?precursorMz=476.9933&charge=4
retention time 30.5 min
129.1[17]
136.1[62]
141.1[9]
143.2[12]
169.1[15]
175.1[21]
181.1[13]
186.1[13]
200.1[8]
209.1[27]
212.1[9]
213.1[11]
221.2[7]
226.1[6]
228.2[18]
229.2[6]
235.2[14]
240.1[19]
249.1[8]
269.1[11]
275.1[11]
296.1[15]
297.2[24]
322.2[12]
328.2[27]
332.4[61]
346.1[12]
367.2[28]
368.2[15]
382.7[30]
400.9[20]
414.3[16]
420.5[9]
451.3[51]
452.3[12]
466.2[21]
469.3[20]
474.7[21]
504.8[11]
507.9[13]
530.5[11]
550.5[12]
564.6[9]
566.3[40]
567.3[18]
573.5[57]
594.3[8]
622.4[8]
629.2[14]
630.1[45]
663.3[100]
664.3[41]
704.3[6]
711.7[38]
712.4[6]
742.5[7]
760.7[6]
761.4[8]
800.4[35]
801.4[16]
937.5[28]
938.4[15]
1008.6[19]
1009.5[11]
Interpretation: QGAGAVYLHAHHPDIYR
Confidence in the match: 0.99
Lower-ranked matches: none
Chemical formula: C86H125N27O23
Calculated mass: 1903.9442 Da
Matched intensity: 70%
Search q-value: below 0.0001
Fragment annotation: y5 = 663.3; imm(Y) = 136.1; y5^2+ = 332.4; y9^2+ = 573.5; y3 = 451.3; y10^2+ = 630.1; y5 M+1 = 664.3; y4 = 566.3; y11^2+ = 711.7; y6 = 800.4; y9^3+ = 382.7; y7 = 937.5; b5-H2O = 367.2; b4-NH3 = 297.2; b6-H2O = 466.2; y1 = 175.1; y6^2+ = 400.9; b3-NH3 = 240.1; y8 = 1008.6; y4 M+1 = 567.3; y6 M+1 = 801.4; y7 M+1 = 938.4; b2-NH3 = 169.1; b4-H2O = 296.1; y12^3+ = 507.9; b2 = 186.1; y3 M+1 = 452.3; y8 M+1 = 1009.5; y8^2+ = 504.8; y10^3+ = 420.5; b8-H2O = 742.5; y3^2+ = 226.1

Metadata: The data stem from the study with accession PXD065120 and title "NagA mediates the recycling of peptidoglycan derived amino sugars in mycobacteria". The sample originates from Mycolicibacterium smegmatis. Recorded for this sample: material: whole cells; medium: Middlebrook 7H9; time: mid-exponential phase (OD600 0.8); genotype: nagA deletion mutant. The sample was digested using trypsin. MS used: Orbitrap Fusion. Fragments were measured at unit resolution, so match them within 0.5 m/z.